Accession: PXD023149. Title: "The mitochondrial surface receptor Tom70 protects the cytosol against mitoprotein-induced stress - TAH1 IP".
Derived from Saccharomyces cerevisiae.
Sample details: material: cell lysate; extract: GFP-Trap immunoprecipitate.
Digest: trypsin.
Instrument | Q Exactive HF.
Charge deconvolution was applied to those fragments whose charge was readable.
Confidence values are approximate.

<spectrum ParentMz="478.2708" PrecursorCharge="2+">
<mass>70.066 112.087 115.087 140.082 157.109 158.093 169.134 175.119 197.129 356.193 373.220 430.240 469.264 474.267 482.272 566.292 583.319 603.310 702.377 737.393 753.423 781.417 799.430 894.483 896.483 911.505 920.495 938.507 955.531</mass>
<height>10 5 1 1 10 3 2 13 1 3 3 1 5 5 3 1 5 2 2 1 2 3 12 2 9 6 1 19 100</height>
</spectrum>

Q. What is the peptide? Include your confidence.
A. RPRFHSR, 95%

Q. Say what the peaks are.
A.
| m/z | ion |
|---|---|
| 70.066 | immonium P |
| 112.087 | immonium R-NH3 |
| 157.109 | y1-H2O |
| 158.093 | y1-NH3 |
| 175.119 | y1 |
| 469.264 | precursor-H2O^2 |
| 702.377 | y5 |
| 753.423 | a6 |
| 781.417 | b6 |
| 799.430 | y6 |
| 955.531 | precursor |

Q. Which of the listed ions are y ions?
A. y1, y5 and y6.

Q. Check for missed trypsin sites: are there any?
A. The number of missed sites is 1: after R3.

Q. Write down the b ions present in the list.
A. b6.